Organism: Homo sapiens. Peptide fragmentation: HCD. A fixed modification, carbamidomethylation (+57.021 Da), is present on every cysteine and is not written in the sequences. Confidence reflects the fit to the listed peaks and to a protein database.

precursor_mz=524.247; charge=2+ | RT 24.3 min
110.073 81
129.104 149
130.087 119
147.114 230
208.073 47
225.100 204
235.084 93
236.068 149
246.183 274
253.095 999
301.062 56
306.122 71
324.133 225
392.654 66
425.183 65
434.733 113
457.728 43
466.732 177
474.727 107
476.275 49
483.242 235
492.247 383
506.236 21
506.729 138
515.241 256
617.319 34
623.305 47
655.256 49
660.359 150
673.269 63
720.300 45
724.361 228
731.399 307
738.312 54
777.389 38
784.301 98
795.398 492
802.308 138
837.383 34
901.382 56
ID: DHATM[Oxidation]TEVK (confidence 0.99)
Modifications: oxidation on M5 | Source protein: Serine-threonine kinase receptor-associated protein (STRAP, Q9Y3F4) | Protein positions: 170-178 | Order not shown by the fragments: none
Fragment annotation:
mz,ion
110.07,Imm-H
129.10,y(1)-H2O+
130.09,y(1)-NH3+
147.11,y(1)+
225.10,a(2)+
235.08,b(2)-H2O+
246.18,y(2)+
253.10,b(2)+
306.12,b(3)-H2O+
324.13,b(3)+
392.65,b(7)-H2O++
425.18,b(4)+
434.73,y(8)-CH4SO++
457.73,y(8)-H2O++
466.73,y(8)++
476.28,y(4)+
492.25,p-CH4SO++
515.24,p-H2O++
623.31,y(5)+
655.26,b(6)-H2O+
660.36,y(6)-CH4SO+
673.27,b(6)+
724.36,y(6)+
731.40,y(7)-CH4SO+
738.31,b(7)-CH4SO+
777.39,y(7)-H2O+
784.30,b(7)-H2O+
795.40,y(7)+
802.31,b(7)+
837.38,b(8)-CH4SO+
901.38,b(8)+